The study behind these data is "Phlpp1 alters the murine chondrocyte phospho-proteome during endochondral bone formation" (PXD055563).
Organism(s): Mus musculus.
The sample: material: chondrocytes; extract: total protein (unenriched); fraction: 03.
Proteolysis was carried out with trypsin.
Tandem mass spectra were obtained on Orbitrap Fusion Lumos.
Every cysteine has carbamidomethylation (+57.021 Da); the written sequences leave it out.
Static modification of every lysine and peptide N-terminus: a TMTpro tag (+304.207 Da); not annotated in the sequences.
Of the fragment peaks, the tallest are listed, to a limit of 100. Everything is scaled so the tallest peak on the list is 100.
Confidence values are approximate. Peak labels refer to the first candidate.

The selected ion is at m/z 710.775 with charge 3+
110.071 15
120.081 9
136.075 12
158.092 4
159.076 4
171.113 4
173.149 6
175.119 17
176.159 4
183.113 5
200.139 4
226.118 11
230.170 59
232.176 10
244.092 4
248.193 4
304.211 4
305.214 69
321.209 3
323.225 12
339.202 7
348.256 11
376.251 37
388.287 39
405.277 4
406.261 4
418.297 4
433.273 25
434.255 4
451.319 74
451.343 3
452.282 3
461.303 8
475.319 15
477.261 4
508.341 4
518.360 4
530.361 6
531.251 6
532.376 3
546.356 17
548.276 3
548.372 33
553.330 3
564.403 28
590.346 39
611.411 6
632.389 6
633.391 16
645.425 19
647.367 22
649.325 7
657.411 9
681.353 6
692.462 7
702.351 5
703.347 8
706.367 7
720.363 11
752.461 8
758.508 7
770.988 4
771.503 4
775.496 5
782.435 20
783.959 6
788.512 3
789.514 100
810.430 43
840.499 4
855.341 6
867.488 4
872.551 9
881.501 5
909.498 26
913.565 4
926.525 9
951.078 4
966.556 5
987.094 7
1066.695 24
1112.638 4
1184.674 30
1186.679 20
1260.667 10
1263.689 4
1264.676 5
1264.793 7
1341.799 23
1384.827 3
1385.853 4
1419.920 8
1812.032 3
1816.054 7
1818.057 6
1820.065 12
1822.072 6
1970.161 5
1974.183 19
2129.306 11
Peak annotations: y1 +K (451.32), y2 +I (564.40), y3 +Q (692.46), y4 +P (789.51), y5²⁺ +K (611.41), y8²⁺ +GYV (770.99), b1 +A (376.25), b2 +V (475.32), b3 +D (590.35), b4 +G (647.37), b5 +Y (810.43), b6 +V (909.50), b7 +K (1341.80), b9²⁺ +PQ (783.96), b10²⁺ +I (840.50), y4-H2O (771.50), a1 (348.26), a5 (782.44), a6 (881.50), int. PQI (339.20), int. GYVK (752.46), immonium Y (136.08), intact tag (305.21)
Ranked matches:
- AVDGYVKPQIK, confident, 99%
Modifications: only the fixed ones
Calculated monoisotopic mass: 2129.3030 Da
Explained intensity: 45%
Bond coverage: 10 of 10
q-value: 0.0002
Organism: Mus musculus
Order not fixed by the main ion series: none